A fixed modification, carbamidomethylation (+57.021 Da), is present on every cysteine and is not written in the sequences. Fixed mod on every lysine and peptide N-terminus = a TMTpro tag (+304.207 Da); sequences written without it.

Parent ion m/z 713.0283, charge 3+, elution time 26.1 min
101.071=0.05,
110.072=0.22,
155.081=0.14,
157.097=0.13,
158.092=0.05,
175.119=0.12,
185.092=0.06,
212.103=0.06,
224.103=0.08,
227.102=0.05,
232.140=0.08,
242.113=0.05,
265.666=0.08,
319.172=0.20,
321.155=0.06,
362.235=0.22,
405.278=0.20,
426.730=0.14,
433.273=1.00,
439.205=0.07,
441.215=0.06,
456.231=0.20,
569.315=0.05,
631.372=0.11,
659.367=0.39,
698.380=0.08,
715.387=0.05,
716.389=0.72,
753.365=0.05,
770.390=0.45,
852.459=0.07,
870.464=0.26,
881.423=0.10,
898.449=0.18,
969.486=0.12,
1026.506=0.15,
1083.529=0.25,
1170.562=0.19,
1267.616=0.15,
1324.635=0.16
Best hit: GAPEGPGPSGGAQGGSIHSGR (99%)
PTMs: only the fixed ones | Formula: C82[13C]7H142N28[15N]2O31 | Precursor mass error: -0.1 ppm | Cleavages seen: 17 of 20 | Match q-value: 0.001 | Source protein: Sulfiredoxin-1 (SRXN1, Q9BYN0) | Protein's organism: Homo sapiens | Neutral mass: 2136.063 Da | Residues whose order the peaks leave open: P3-E4, G14-S16
Fragment ions: 101.071 immonium Q, 110.072 immonium H, 155.081 internal-GP, 157.097 internal-PS-CO, 158.092 y1-NH3+, 175.119 y1+, 185.092 internal-PS, 212.103 internal-GPG, 224.103 internal-GPS-H2O, 227.102 internal-PE, 232.140 y2+, 242.113 internal-GPS, 319.172 y3+, 362.235 b1+, 405.278 a2+, 433.273 b2+, 439.205 y4-NH3+, 441.215 y9-NH3++, 456.231 y4+, 569.315 y5+, 631.372 a4+, 659.367 b4+, 698.380 b5-H2O+, 716.389 b5+, 753.365 y8-NH3+, 770.390 y8+, 852.459 b7-H2O+, 870.464 b7+, 881.423 y9-NH3+, 898.449 y9+, 969.486 y10+, 1026.506 y11+, 1083.529 y12+, 1170.562 y13+, 1267.616 y14+, 1324.635 y15+

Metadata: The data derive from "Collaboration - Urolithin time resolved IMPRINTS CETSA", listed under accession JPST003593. Taxon: Homo sapiens. Sample details: strain: HEK293; material: cells; fraction: 2. The protease here was trypsin. Data were collected with HCD fragmentation on Q Exactive.